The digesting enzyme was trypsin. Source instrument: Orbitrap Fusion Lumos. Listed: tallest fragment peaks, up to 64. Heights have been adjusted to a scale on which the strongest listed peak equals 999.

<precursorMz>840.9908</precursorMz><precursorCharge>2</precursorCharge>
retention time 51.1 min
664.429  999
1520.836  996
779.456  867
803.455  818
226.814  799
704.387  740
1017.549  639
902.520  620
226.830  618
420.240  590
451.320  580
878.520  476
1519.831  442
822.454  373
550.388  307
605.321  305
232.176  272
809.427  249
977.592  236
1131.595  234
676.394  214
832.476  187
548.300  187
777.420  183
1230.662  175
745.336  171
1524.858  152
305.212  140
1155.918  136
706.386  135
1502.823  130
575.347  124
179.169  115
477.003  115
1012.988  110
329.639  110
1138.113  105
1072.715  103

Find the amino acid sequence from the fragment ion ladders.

The precursor ion at m/z 840.9908 carries charge 2+, so its neutral mass is 1679.967 Da.

For the y series, read from the C-terminus and start from water plus a proton (19.018):
y1 451.320: +432.302 = K(+304.21)
y2 550.388: +99.068 = V
y3 664.429: +114.041 = N
y4 779.456: +115.027 = possibly D
y5 878.520: +99.064 = V
y6 977.592: +99.072 = V
Remainder from the last y ion to MH+: 703.38 = a gap that this step does not resolve

The b series is read from the N-terminus and starts from a proton (1.007):
b1 420.240: +419.233 = D with the terminal +304.21
b2 548.300: +128.060 = Q
b3 605.321: +57.021 = G
b4 704.387: +99.066 = V
b5 803.455: +99.068 = V
b6 902.520: +99.065 = V
b7 1017.549: +115.029 = possibly D
b8 1131.595: +114.046 = N
b9 1230.662: +99.067 = V
Subtracting water and the last b ion from MH+: 432.30 = K(+304.21)

From these steps alone: (+304.21)-DQGVVV<gap 115.029>NVK(+304.21).

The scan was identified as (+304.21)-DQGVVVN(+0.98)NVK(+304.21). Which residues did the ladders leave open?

N(+0.98) weighs 115.027, for the gap of 115.029.
The peptide's calculated mass is 1679.970 Da.

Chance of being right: 99%
Identified fragments: 305.212 = cleaved tag | 420.240 = b1 | 451.320 = y1 | 548.300 = b2 | 550.388 = y2 | 605.321 = b3 | 664.429 = y3 | 676.394 = a4 | 704.387 = b4 | 779.456 = y4 | 803.455 = b5 | 832.476 = precursor-17^2 | 878.520 = y5 | 902.520 = b6 | 977.592 = y6 | 1017.549 = b7 | 1131.595 = b8 | 1230.662 = b9